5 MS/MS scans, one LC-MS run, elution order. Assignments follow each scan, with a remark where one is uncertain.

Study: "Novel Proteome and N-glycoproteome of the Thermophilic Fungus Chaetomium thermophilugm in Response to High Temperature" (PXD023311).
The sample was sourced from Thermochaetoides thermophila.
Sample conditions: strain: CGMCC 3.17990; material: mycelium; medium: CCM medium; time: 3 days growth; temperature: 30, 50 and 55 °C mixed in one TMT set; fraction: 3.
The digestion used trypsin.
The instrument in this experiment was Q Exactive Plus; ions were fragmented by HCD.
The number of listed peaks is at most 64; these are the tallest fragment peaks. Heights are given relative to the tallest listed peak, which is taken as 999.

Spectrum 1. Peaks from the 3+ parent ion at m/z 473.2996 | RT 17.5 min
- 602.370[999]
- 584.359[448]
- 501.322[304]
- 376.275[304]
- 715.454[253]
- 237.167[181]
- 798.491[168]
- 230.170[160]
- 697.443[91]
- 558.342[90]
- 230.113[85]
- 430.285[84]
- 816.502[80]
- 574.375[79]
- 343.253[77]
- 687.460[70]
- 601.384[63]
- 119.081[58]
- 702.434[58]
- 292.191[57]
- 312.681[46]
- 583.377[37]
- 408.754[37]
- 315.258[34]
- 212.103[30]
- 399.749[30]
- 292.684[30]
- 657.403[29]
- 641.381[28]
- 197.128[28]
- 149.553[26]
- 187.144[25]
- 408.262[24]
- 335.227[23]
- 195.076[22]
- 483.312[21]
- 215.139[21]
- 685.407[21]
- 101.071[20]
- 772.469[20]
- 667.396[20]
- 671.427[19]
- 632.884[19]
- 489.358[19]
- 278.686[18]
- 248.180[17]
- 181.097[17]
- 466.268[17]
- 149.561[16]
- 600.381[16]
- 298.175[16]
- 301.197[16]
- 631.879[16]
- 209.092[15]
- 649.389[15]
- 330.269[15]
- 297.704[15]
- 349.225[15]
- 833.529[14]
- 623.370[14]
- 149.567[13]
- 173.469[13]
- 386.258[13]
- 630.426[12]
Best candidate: (+229.16)-ISATITQPK(+229.16) picked at isotope +1
How sure: high
Next best: none
Backbone bonds with an ion: 8 of 8
Source protein: dihydroxy-acid dehydratase (CTHT_0068400, G0SH22)
Species: Chaetomium thermophilum
Peak identities:
- 602.370[999] <b(4)>
- 584.359[448] <b(4)-H2O>
- 501.322[304] <b(3)>
- 376.275[304] <y(1)>
- 715.454[253] <b(5)>
- 237.167[181] <y(2)²⁺>
- 798.491[168] <b(6)-H2O>
- 230.170[160] <intact tag>
- 697.443[91] <b(5)-H2O>
- 558.342[90] <unknown>
- 230.113[85] <int. TQ>
- 430.285[84] <b(2)>
- 816.502[80] <b(6)>
- 574.375[79] <a(4)>
- 343.253[77] <b(1)>
- 687.460[70] <a(5)>
- 601.384[63] <y(3)>
- 119.081[58] <unknown>
- 702.434[58] <y(4)>
- 292.191[57] <unknown>
- 312.681[46] <unknown>
- 583.377[37] <y(3)-H2O>
- 408.754[37] <unknown>
- 315.258[34] <a(1)>
- 212.103[30] <int. TQ-H2O>
- 399.749[30] <y(5)-NH3²⁺>
- 292.684[30] <y(3)-NH3²⁺>
- 657.403[29] <unknown>
- 641.381[28] <unknown>
- 197.128[28] <int. TI-H2O>
- 149.553[26] <unknown>
- 187.144[25] <int. TI-CO>
- 408.262[24] <y(5)²⁺>
- 335.227[23] <unknown>
- 195.076[22] <unknown>
- 483.312[21] <b(3)-H2O>
- 215.139[21] <int. TI>
- 685.407[21] <y(4)-NH3>
- 101.071[20] <imm. Q>
- 772.469[20] <unknown>
- 667.396[20] <unknown>
- 671.427[19] <unknown>
- 632.884[19] <unknown>
- 489.358[19] <unknown>
- 278.686[18] <unknown>
- 248.180[17] <unknown>
- 181.097[17] <unknown>
- 466.268[17] <unknown>
- 149.561[16] <unknown>
- 600.381[16] <unknown>
- 298.175[16] <unknown>
- 301.197[16] <y(3)²⁺>
- 631.879[16] <unknown>
- 209.092[15] <unknown>
- 649.389[15] <unknown>
- 330.269[15] <unknown>
- 297.704[15] <unknown>
- 349.225[15] <unknown>
- 833.529[14] <unknown>
- 623.370[14] <unknown>
- 149.567[13] <unknown>
- 173.469[13] <unknown>
- 386.258[13] <unknown>
- 630.426[12] <unknown>

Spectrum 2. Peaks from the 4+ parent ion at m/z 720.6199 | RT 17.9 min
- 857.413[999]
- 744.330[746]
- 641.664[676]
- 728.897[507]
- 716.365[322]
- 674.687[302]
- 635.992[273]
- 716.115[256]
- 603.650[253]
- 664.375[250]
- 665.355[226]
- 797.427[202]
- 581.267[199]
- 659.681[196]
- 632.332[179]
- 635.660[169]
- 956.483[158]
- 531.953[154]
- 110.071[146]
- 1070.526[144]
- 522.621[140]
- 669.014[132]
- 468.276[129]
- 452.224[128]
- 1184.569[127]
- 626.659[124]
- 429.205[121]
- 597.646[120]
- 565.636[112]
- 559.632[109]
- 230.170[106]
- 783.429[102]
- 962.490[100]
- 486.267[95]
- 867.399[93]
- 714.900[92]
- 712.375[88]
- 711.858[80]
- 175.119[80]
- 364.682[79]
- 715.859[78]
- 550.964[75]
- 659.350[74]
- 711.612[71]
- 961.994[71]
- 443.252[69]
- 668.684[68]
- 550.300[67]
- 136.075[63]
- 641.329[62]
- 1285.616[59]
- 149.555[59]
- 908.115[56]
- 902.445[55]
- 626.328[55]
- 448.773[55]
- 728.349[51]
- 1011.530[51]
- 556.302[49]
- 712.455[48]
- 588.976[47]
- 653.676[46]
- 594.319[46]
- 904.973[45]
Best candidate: (+229.16)-THMEELK(+229.16)EHTNNVLYENYR picked at isotope +1
How sure: high
Next best: none
Backbone bonds with an ion: 14 of 18
Source protein: Septin-like protein (CTHT_0032480, G0S572)
Species: Chaetomium thermophilum
Peak identities:
- 857.413[999] <unknown>
- 744.330[746] <y(5)>
- 641.664[676] <b(12)³⁺>
- 728.897[507] <b(8)²⁺>
- 716.365[322] <precursor-NH3⁴⁺ M+1>
- 674.687[302] <b(13)³⁺>
- 635.992[273] <unknown>
- 716.115[256] <precursor-NH3⁴⁺>
- 603.650[253] <b(11)³⁺>
- 664.375[250] <b(7)²⁺>
- 665.355[226] <unknown>
- 797.427[202] <b(9)²⁺>
- 581.267[199] <y(4)>
- 659.681[196] <unknown>
- 632.332[179] <unknown>
- 635.660[169] <unknown>
- 956.483[158] <y(7)>
- 531.953[154] <b(9)³⁺>
- 110.071[146] <imm. H>
- 1070.526[144] <y(8)>
- 522.621[140] <unknown>
- 669.014[132] <unknown>
- 468.276[129] <b(2)>
- 452.224[128] <y(3)>
- 1184.569[127] <y(9)>
- 626.659[124] <unknown>
- 429.205[121] <b(5)²⁺>
- 597.646[120] <unknown>
- 565.636[112] <b(10)³⁺>
- 559.632[109] <unknown>
- 230.170[106] <intact tag>
- 783.429[102] <unknown>
- 962.490[100] <b(12)²⁺ M+1>
- 486.267[95] <b(8)³⁺>
- 867.399[93] <unknown>
- 714.900[92] <unknown>
- 712.375[88] <b(14)³⁺>
- 711.858[80] <unknown>
- 175.119[80] <y(1)>
- 364.682[79] <b(4)²⁺>
- 715.859[78] <precursor-H2O⁴⁺>
- 550.964[75] <unknown>
- 659.350[74] <unknown>
- 711.612[71] <unknown>
- 961.994[71] <b(12)²⁺>
- 443.252[69] <b(7)³⁺>
- 668.684[68] <unknown>
- 550.300[67] <unknown>
- 136.075[63] <imm. Y>
- 641.329[62] <unknown>
- 1285.616[59] <y(10)>
- 149.555[59] <unknown>
- 908.115[56] <unknown>
- 902.445[55] <unknown>
- 626.328[55] <unknown>
- 448.773[55] <unknown>
- 728.349[51] <unknown>
- 1011.530[51] <b(13)²⁺>
- 556.302[49] <unknown>
- 712.455[48] <unknown>
- 588.976[47] <unknown>
- 653.676[46] <unknown>
- 594.319[46] <unknown>
- 904.973[45] <b(11)²⁺>

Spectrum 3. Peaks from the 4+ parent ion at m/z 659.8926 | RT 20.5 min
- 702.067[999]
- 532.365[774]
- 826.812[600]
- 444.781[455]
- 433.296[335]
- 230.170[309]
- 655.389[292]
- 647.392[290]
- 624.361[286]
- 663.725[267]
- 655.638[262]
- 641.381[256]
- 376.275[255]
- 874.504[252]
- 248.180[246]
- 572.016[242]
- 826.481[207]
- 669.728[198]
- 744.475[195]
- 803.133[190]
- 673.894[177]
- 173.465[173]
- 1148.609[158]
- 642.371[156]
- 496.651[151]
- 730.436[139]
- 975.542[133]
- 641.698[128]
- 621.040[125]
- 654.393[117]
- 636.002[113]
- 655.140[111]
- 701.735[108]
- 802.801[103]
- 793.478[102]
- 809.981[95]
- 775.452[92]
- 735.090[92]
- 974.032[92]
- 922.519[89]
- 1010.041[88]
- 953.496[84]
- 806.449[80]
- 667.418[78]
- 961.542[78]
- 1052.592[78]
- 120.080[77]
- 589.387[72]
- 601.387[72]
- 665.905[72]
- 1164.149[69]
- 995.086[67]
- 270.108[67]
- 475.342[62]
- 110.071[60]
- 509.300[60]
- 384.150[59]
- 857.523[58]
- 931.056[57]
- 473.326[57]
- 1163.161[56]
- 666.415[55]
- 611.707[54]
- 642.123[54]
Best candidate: (+229.16)-SK(+229.16)VDELK(+229.16)PEFQN(+0.98)VGK(+229.16) picked at isotope +1
How sure: fairly high
Next best: none
Backbone bonds with an ion: 9 of 14
Source protein: Putative guanine nucleotide-binding protein (CTHT_0047160, G0S9U0)
Species: Chaetomium thermophilum
Peak identities:
- 702.067[999] <b(12)³⁺>
- 532.365[774] <y(3)>
- 826.812[600] <unknown>
- 444.781[455] <b(4)²⁺>
- 433.296[335] <y(2)>
- 230.170[309] <intact tag>
- 655.389[292] <precursor-NH3⁴⁺>
- 647.392[290] <y(4)>
- 624.361[286] <unknown>
- 663.725[267] <b(11)³⁺>
- 655.638[262] <precursor-NH3⁴⁺ M+1>
- 641.381[256] <unknown>
- 376.275[255] <y(1)>
- 874.504[252] <y(11)²⁺>
- 248.180[246] <unknown>
- 572.016[242] <b(9)³⁺>
- 826.481[207] <unknown>
- 669.728[198] <unknown>
- 744.475[195] <b(7)²⁺>
- 803.133[190] <unknown>
- 673.894[177] <unknown>
- 173.465[173] <unknown>
- 1148.609[158] <y(8)>
- 642.371[156] <unknown>
- 496.651[151] <b(7)³⁺>
- 730.436[139] <unknown>
- 975.542[133] <unknown>
- 641.698[128] <unknown>
- 621.040[125] <b(10)³⁺>
- 654.393[117] <unknown>
- 636.002[113] <unknown>
- 655.140[111] <precursor-H2O⁴⁺>
- 701.735[108] <unknown>
- 802.801[103] <unknown>
- 793.478[102] <unknown>
- 809.981[95] <y(10)²⁺>
- 775.452[92] <y(5)>
- 735.090[92] <b(13)³⁺>
- 974.032[92] <unknown>
- 922.519[89] <y(6)>
- 1010.041[88] <unknown>
- 953.496[84] <unknown>
- 806.449[80] <unknown>
- 667.418[78] <unknown>
- 961.542[78] <unknown>
- 1052.592[78] <b(12)²⁺>
- 120.080[77] <imm. F>
- 589.387[72] <unknown>
- 601.387[72] <unknown>
- 665.905[72] <unknown>
- 1164.149[69] <unknown>
- 995.086[67] <b(11)²⁺>
- 270.108[67] <unknown>
- 475.342[62] <unknown>
- 110.071[60] <unknown>
- 509.300[60] <b(5)²⁺>
- 384.150[59] <unknown>
- 857.523[58] <b(9)²⁺>
- 931.056[57] <b(10)²⁺>
- 473.326[57] <unknown>
- 1163.161[56] <unknown>
- 666.415[55] <unknown>
- 611.707[54] <unknown>
- 642.123[54] <unknown>

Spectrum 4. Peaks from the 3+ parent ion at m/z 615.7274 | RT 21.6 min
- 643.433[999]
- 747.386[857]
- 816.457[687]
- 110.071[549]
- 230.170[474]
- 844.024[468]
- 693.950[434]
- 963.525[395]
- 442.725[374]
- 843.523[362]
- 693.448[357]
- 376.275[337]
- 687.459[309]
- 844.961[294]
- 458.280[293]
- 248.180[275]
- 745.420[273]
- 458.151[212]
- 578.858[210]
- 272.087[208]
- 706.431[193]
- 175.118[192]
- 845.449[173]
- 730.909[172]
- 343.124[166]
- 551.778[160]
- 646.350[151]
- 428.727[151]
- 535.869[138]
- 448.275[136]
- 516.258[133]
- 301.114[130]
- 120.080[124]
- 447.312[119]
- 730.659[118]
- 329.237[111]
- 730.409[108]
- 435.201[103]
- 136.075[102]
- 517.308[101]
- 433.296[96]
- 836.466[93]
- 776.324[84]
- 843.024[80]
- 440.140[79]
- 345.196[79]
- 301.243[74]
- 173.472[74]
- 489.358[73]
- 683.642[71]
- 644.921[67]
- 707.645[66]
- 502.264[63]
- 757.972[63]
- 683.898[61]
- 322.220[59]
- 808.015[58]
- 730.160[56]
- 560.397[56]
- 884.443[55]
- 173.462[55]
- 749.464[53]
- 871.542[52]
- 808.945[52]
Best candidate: (+229.16)-VEPPFK(+229.16)PTIK(+229.16) picked at isotope +2
How sure: high
Next best: none
Backbone bonds with an ion: 6 of 9
Source protein: Protein kinase C-like (CTHT_0037100, G0S7P8)
Species: Chaetomium thermophilum
Peak identities:
- 643.433[999] <unknown>
- 747.386[857] <unknown>
- 816.457[687] <unknown>
- 110.071[549] <unknown>
- 230.170[474] <intact tag>
- 844.024[468] <unknown>
- 693.950[434] <y(8)²⁺ M+1>
- 963.525[395] <unknown>
- 442.725[374] <unknown>
- 843.523[362] <unknown>
- 693.448[357] <y(8)²⁺>
- 376.275[337] <y(1)>
- 687.459[309] <y(4)>
- 844.961[294] <unknown>
- 458.280[293] <b(2)>
- 248.180[275] <unknown>
- 745.420[273] <unknown>
- 458.151[212] <unknown>
- 578.858[210] <b(6)²⁺>
- 272.087[208] <unknown>
- 706.431[193] <unknown>
- 175.118[192] <unknown>
- 845.449[173] <unknown>
- 730.909[172] <unknown>
- 343.124[166] <unknown>
- 551.778[160] <unknown>
- 646.350[151] <unknown>
- 428.727[151] <unknown>
- 535.869[138] <unknown>
- 448.275[136] <unknown>
- 516.258[133] <unknown>
- 301.114[130] <unknown>
- 120.080[124] <imm. F>
- 447.312[119] <unknown>
- 730.659[118] <unknown>
- 329.237[111] <b(1)>
- 730.409[108] <unknown>
- 435.201[103] <unknown>
- 136.075[102] <unknown>
- 517.308[101] <unknown>
- 433.296[96] <unknown>
- 836.466[93] <unknown>
- 776.324[84] <unknown>
- 843.024[80] <unknown>
- 440.140[79] <unknown>
- 345.196[79] <unknown>
- 301.243[74] <a(1)>
- 173.472[74] <unknown>
- 489.358[73] <y(2)>
- 683.642[71] <unknown>
- 644.921[67] <y(7)²⁺>
- 707.645[66] <unknown>
- 502.264[63] <unknown>
- 757.972[63] <y(9)²⁺>
- 683.898[61] <unknown>
- 322.220[59] <unknown>
- 808.015[58] <unknown>
- 730.160[56] <unknown>
- 560.397[56] <unknown>
- 884.443[55] <unknown>
- 173.462[55] <unknown>
- 749.464[53] <unknown>
- 871.542[52] <unknown>
- 808.945[52] <unknown>

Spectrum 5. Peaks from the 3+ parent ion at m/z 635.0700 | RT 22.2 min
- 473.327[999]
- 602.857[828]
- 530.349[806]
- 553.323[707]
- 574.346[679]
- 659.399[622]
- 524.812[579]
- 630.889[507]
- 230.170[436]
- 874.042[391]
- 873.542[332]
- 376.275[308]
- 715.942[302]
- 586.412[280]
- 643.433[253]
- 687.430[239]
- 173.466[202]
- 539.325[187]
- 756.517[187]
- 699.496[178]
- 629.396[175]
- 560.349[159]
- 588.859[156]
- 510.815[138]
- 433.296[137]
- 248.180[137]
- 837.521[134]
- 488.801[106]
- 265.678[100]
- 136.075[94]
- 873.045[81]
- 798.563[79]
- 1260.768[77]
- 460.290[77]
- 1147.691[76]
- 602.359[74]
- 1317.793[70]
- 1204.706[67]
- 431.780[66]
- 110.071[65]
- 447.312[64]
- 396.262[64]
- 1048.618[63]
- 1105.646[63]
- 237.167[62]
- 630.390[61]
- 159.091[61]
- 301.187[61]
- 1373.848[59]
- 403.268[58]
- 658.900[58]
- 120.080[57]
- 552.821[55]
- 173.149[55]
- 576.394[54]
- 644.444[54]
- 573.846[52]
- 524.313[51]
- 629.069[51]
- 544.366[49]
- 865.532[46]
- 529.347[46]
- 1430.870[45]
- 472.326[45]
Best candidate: (+229.16)-K(+229.16)FANE(+57.02)VILPK(+229.16)
How sure: low
Next best: none
Peak identities:
- 473.327[999] <y(2)>
- 602.857[828] <b(6)²⁺>
- 530.349[806] <unknown>
- 553.323[707] <b(5)²⁺>
- 574.346[679] <unknown>
- 659.399[622] <b(7)²⁺>
- 524.812[579] <unknown>
- 630.889[507] <unknown>
- 230.170[436] <intact tag>
- 874.042[391] <unknown>
- 873.542[332] <unknown>
- 376.275[308] <y(1)>
- 715.942[302] <b(8)²⁺>
- 586.412[280] <y(3)>
- 643.433[253] <unknown>
- 687.430[239] <unknown>
- 173.466[202] <unknown>
- 539.325[187] <unknown>
- 756.517[187] <unknown>
- 699.496[178] <y(4)>
- 629.396[175] <precursor-NH3³⁺>
- 560.349[159] <unknown>
- 588.859[156] <unknown>
- 510.815[138] <unknown>
- 433.296[137] <unknown>
- 248.180[137] <unknown>
- 837.521[134] <unknown>
- 488.801[106] <unknown>
- 265.678[100] <unknown>
- 136.075[94] <unknown>
- 873.045[81] <unknown>
- 798.563[79] <y(5)>
- 1260.768[77] <unknown>
- 460.290[77] <b(4)²⁺>
- 1147.691[76] <unknown>
- 602.359[74] <unknown>
- 1317.793[70] <b(7)>
- 1204.706[67] <b(6)>
- 431.780[66] <unknown>
- 110.071[65] <unknown>
- 447.312[64] <unknown>
- 396.262[64] <unknown>
- 1048.618[63] <unknown>
- 1105.646[63] <b(5)>
- 237.167[62] <y(2)²⁺>
- 630.390[61] <unknown>
- 159.091[61] <unknown>
- 301.187[61] <unknown>
- 1373.848[59] <unknown>
- 403.268[58] <b(3)²⁺>
- 658.900[58] <unknown>
- 120.080[57] <imm. F>
- 552.821[55] <unknown>
- 173.149[55] <unknown>
- 576.394[54] <unknown>
- 644.444[54] <unknown>
- 573.846[52] <unknown>
- 524.313[51] <unknown>
- 629.069[51] <precursor-H2O³⁺>
- 544.366[49] <unknown>
- 865.532[46] <unknown>
- 529.347[46] <unknown>
- 1430.870[45] <b(8)>
- 472.326[45] <unknown>